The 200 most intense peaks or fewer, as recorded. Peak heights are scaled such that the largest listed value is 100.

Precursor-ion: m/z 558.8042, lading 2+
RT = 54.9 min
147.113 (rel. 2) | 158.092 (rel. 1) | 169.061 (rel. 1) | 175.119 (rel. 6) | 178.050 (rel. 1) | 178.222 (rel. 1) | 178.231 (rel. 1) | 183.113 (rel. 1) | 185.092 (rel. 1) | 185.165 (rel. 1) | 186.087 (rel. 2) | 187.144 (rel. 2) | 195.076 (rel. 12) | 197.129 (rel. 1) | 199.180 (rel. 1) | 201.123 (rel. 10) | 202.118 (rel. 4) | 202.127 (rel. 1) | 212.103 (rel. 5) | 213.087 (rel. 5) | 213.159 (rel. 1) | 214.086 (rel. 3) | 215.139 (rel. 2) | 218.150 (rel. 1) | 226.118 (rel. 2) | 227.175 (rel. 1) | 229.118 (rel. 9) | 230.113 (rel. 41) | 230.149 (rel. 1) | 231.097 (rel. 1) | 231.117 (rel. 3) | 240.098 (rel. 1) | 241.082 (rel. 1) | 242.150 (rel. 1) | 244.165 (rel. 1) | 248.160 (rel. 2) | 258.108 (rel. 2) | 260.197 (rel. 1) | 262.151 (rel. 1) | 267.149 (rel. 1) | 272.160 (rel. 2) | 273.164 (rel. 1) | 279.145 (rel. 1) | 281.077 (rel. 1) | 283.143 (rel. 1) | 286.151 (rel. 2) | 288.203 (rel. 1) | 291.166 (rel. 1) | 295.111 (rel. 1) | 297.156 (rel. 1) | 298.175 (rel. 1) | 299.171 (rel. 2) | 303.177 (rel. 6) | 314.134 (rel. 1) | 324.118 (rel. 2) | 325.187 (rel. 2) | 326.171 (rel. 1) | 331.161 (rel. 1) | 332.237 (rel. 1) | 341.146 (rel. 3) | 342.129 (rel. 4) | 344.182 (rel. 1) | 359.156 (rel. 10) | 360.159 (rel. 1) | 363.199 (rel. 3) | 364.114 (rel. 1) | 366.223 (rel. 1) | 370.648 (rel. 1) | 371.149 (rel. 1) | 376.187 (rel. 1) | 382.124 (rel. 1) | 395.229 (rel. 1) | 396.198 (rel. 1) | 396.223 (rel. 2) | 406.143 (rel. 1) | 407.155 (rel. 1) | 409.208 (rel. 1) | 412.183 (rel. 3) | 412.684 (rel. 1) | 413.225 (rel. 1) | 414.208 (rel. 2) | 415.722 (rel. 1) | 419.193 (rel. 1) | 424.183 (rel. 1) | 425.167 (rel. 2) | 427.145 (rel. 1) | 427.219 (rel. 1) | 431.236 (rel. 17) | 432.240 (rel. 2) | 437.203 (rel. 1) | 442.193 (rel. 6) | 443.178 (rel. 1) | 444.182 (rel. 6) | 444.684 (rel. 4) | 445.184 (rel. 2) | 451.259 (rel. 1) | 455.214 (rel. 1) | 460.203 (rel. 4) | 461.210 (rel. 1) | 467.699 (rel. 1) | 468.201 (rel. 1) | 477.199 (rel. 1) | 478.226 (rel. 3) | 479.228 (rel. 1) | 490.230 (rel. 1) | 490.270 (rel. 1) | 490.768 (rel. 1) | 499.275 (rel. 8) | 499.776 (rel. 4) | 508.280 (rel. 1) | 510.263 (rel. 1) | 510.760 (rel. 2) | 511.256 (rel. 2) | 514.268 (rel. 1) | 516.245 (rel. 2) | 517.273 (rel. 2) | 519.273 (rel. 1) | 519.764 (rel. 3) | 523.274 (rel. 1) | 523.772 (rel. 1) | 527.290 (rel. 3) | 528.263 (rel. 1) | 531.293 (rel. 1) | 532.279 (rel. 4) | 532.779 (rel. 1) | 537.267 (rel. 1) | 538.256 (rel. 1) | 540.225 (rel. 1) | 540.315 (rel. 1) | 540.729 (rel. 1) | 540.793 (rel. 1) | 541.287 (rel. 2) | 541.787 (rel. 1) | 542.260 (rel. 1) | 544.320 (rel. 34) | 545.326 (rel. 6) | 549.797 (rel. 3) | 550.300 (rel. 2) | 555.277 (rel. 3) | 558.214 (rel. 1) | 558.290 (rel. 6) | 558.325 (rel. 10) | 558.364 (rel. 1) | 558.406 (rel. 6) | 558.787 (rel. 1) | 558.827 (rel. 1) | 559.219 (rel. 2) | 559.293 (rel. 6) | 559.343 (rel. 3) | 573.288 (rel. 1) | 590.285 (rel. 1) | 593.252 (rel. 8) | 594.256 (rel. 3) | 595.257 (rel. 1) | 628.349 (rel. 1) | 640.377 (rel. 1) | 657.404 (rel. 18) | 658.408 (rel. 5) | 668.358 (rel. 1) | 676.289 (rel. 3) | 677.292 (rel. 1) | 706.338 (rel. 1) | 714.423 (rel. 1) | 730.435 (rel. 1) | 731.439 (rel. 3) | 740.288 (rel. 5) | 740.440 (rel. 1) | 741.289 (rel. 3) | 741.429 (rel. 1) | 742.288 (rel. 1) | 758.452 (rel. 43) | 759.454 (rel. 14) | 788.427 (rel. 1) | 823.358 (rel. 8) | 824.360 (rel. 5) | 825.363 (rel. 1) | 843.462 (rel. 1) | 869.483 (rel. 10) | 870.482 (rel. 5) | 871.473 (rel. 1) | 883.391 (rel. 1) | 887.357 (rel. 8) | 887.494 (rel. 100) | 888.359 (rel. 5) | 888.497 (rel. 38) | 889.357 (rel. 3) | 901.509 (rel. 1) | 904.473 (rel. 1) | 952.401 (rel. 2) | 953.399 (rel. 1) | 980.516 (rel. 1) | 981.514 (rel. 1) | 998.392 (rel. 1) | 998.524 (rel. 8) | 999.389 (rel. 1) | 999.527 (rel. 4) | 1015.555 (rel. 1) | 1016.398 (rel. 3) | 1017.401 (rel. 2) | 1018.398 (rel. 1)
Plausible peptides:
1) TQETILQQR (99%)
Modifications: none; Monoisotopic mass: 1115.5935 Da; Error: +0.3 ppm; Matched intensity: 63%; Species: Mus musculus; Precursor neutral mass: 1115.594 Da
Assigned peaks:
887.494 y7
758.452 y6
230.113 b2
888.497 y7 M+1
544.320 y4
657.404 y5
431.236 y3
759.454 y6 M+1
869.483 y7-H2O
359.156 b3
998.524 y8-NH3
499.275 y8-H2O^2+
303.177 y2
545.326 y4 M+1
442.193 b4-H2O
175.119 y1
212.103 b2-H2O
658.408 y5 M+1
870.482 y7-H2O M+1
213.087 b2-NH3
499.776 y8-H2O^2+ M+1
202.118 a2
460.203 b4
999.527 y8-NH3 M+1
342.129 b3-NH3
341.146 b3-H2O
231.117 b2 M+1
549.797 p-H2O^2+
527.290 y4-NH3
555.277 b5-H2O
550.300 p-H2O^2+ M+1
286.151 y2-NH3
432.240 y3 M+1
414.208 y3-NH3
215.139 internal-TI
258.108 internal-QE
187.144 internal-TI-CO
1015.555 y8
740.440 y6-H2O
326.171 internal-ETI-H2O
240.098 internal-QE-H2O
360.159 b3 M+1
640.377 y5-NH3
242.150 internal-LQ
443.178 b4-NH3
227.175 internal-IL
158.092 y1-NH3
741.429 y6-NH3
413.225 y3-H2O
573.288 b5
231.097 internal-ET
344.182 internal-ETI
508.280 y8^2+
668.358 b6-H2O
331.161 a3
199.180 internal-IL-CO
197.129 internal-TI-H2O
461.210 b4 M+1

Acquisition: Species of origin: Mus musculus. The study asks how Fgf/Erk signalling inhibition in mouse trophoblast stem cells turns the repressor Erf into a partner of the NCoR1/2 co-repressor complex to drive differentiation. Flag-tagged Erf or Tbl1x was pulled down from nuclear extracts of PD0325901-treated cells and interactors were identified by mass spectrometry. These two runs are Tbl1x-3xFlag pull-downs after PD treatment. Sample conditions: strain: TSGFP trophoblast stem cell line; material: trophoblast stem cells; genotype: Tbl1x-3xFlag overexpression; treatment: PD0325901; dose: 3 µM; extract: anti-FLAG co-immunoprecipitation of nuclear extract, on-bead digest; method: Orbitrap Fusion Lumos. For digestion, trypsin was used. The fragmentation method was HCD.